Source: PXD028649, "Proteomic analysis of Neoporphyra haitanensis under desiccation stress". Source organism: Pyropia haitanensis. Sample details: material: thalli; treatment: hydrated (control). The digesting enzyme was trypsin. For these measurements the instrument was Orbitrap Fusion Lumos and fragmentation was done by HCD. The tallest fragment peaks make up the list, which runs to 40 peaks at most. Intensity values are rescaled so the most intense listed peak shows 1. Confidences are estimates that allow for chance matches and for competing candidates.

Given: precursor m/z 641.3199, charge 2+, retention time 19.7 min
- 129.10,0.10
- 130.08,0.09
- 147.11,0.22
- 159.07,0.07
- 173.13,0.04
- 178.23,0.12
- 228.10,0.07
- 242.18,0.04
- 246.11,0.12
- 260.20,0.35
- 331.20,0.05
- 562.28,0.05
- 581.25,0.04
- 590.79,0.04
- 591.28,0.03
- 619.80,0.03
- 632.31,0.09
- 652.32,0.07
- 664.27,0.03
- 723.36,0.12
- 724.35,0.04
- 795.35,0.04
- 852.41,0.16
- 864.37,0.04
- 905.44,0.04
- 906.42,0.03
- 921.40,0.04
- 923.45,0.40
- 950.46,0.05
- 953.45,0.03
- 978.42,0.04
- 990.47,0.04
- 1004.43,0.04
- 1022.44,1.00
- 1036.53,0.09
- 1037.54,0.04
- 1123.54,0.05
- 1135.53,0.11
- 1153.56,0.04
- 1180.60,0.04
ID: TGSIAEAPTGDLK with a sodium ion in place of a proton (+21.982 Da); the site is not settled
Confidence in the match: high, 90%
Other possibilities: none in contention
Observed mass: 1280.625 Da
Fragment assignments: 147.11 y_1 | 260.20 y_2 | 652.32 y_6 | 723.36 y_7 | 852.41 y_8 | 923.45 y_9 | 1036.53 y_10 | 1123.54 y_11 | 562.28 y_11^2 | 1180.60 y_12 | 590.79 y_12^2 | 159.07 b_2 | 246.11 b_3 | 1022.44 b_11 | 1135.53 b_12 | 129.10 y_1-H2O | 130.08 y_1-NH3 | 242.18 y_2-H2O | 905.44 y_9-H2O | 906.42 y_9-NH3 | 228.10 b_3-H2O | 1004.43 b_11-H2O | 632.31 precursor-H2O^2